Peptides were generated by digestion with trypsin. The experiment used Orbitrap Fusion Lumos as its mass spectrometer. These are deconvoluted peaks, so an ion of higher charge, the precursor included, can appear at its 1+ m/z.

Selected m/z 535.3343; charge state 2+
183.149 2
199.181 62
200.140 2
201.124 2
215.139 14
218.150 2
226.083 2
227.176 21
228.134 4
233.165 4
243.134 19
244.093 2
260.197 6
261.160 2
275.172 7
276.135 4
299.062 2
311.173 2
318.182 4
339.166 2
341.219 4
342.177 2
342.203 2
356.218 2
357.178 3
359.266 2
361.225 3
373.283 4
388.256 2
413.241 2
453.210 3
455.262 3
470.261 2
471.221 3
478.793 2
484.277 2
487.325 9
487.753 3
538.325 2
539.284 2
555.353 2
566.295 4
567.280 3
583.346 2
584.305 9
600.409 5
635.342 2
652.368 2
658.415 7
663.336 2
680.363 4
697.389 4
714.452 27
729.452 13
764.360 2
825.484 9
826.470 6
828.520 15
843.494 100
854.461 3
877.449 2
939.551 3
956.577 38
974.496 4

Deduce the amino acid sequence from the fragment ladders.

Precursor record: m/z 535.3343 | charge 2+ | neutral mass 1068.654 Da.

y fragments, read from the C-terminus, starting with one water and one proton (19.018):
y2 260.197: +241.179 = possibly K + L/I (order not shown)
y3 373.283: +113.086 = L/I
y4 487.325: +114.042 = N
y5 600.409: +113.084 = L/I
y6 714.452: +114.043 = N
y7 843.494: +129.042 = E
y8 956.577: +113.083 = L/I
From the end of the y ladder to the whole peptide (MH+): 113.08 = L/I

b-ion ladder, read starting at the N-terminus, from a single proton (1.007):
b2 227.176: +226.169 = possibly L/I + L/I
b3 356.218: +129.042 = E
b4 470.261: +114.043 = N
b5 583.346: +113.085 = L/I
b6 697.389: +114.043 = N
Last b ion to MH+ minus water: 354.26 = a gap that this step does not resolve

Partial sequence: LLENLNL(241.179 Da). Mass does not tell L from I, so L stands for either.

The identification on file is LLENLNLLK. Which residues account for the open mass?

241.179 Da is LK, whose residues add up to 241.179.
Total: 1068.654 Da calculated, 1068.654 Da from the precursor.

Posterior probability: 99%
Fragment ions: y(2) 260.197, y(3) 373.283, y(4) 487.325, y(5) 600.409, y(6) 714.452, y(7) 843.494, y(8) 956.577, y(8)++ 478.793, b(2) 227.176, b(3) 356.218, b(4) 470.261, b(5) 583.346, b(6) 697.389, y(7)-H2O 825.484, y(7)-NH3 826.470, y(7)-H2O++ 413.241, y(8)-NH3 939.551, b(6)-NH3 680.363, a(2) 199.181, a(5) 555.353, int. NL-CO 200.140, int. LE-CO 215.139, int. EN-H2O 226.083, int. NL 228.134, int. LE 243.134, int. EN 244.093, int. LEN-H2O 339.166, int. LNL 341.219, int. NLN 342.177, int. LEN 357.178, int. NLNL 455.262, int. ENLN 471.221